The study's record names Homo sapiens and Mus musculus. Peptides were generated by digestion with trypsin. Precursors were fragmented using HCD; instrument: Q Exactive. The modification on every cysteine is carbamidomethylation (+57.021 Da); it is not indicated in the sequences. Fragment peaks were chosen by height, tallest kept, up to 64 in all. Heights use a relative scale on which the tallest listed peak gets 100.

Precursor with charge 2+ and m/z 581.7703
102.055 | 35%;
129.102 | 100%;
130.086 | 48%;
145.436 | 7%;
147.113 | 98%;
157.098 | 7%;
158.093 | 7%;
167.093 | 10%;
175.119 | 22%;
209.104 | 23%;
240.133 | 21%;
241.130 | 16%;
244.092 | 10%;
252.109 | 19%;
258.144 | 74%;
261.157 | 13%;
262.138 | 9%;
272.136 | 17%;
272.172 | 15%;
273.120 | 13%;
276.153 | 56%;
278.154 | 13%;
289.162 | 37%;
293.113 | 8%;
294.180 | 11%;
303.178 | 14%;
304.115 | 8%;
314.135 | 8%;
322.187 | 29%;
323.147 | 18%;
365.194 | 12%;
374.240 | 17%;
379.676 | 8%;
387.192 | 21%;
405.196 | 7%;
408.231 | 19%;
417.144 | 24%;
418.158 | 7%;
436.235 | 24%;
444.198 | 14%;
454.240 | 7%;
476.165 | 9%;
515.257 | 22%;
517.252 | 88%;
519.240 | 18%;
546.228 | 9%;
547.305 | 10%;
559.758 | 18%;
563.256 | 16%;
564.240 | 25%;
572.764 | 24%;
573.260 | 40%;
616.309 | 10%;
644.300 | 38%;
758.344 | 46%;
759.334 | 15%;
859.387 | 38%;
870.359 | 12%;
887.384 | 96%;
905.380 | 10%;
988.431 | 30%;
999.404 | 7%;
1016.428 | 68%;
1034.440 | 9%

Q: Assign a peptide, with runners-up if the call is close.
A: TREQENEEK
How sure: high

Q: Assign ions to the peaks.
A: immonium E 102.055; y1-18 129.102; y1-17 130.086; y1 147.113; b2-17 241.130; internal EN 244.092; y2-18 258.144; y2 276.153; b5-17^2+ 314.135; b6^2+ 379.676; y3 405.196; b7^2+ 444.198; b4 515.257; y4 519.240; precursor-18^2+ 572.764; precursor-17^2+ 573.260; b5 644.300; b6 758.344; a7 859.387; b7-17 870.359; b7 887.384; y7 905.380; a8 988.431; b8-17 999.404; b8 1016.428

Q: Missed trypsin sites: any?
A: n = 1; after R2.

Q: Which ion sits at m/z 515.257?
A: The annotation at m/z 515.257 is b4, which stands for the first 4 residues (TREQ), charge 1+.

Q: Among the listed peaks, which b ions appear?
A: b4, b5, b6, b7 and b8.

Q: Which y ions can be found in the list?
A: y1, y2, y3, y4 and y7.